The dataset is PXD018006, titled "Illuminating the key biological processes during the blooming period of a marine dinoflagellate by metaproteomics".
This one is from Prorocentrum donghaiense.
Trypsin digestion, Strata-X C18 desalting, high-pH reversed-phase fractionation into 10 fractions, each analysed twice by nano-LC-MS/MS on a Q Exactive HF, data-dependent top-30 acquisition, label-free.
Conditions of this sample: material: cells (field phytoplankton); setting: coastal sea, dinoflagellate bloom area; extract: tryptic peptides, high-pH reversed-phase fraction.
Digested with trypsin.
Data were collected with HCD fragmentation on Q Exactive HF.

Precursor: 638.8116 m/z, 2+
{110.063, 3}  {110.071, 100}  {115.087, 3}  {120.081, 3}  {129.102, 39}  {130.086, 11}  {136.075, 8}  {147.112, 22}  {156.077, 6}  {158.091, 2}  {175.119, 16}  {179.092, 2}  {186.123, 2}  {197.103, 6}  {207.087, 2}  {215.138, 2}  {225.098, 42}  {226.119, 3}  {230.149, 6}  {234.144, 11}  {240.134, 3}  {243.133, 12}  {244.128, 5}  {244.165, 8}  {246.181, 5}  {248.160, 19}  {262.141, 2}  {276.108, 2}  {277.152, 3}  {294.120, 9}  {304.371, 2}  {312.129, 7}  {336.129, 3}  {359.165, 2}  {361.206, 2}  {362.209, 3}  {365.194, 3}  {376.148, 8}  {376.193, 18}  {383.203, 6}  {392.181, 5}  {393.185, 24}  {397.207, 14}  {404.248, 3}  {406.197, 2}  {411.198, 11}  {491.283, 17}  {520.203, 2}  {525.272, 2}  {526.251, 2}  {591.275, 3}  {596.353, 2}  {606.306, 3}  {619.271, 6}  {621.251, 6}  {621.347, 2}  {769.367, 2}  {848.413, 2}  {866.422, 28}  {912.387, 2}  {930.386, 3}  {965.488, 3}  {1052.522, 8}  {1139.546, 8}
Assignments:
* 110.071 = imm(H)
* 225.098 = b2
* 129.102 = y1-H2O
* 866.422 = y8
* 393.185 = b4-H2O
* 147.112 = y1
* 248.160 = y2
* 491.283 = y5
* 130.086 = y1-NH3
* 411.198 = b4
* 294.120 = b3-H2O
* 1139.546 = y11
* 1052.522 = y10
* 376.148 = int. PYD
* 136.075 = imm(Y)
* 312.129 = b3
* 197.103 = a2
* 383.203 = a4
* 230.149 = y2-H2O
* 619.271 = int. PYDSGV
* 244.128 = int. SGV
* 404.248 = y4
* 606.306 = y6
* 965.488 = y9
* 930.386 = b9
* 226.119 = int. SGV-H2O
* 769.367 = y7
* 207.087 = b2-H2O
* 912.387 = b9-H2O
* 848.413 = y8-H2O
* 520.203 = int. PYDSG
Candidate: HSSVPYDSGVTK
Est. probability: 99%
Mods: none
Bonds covered: 11 of 11
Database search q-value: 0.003
Specificity: one end was not made by the enzyme
Order not shown by the fragments: none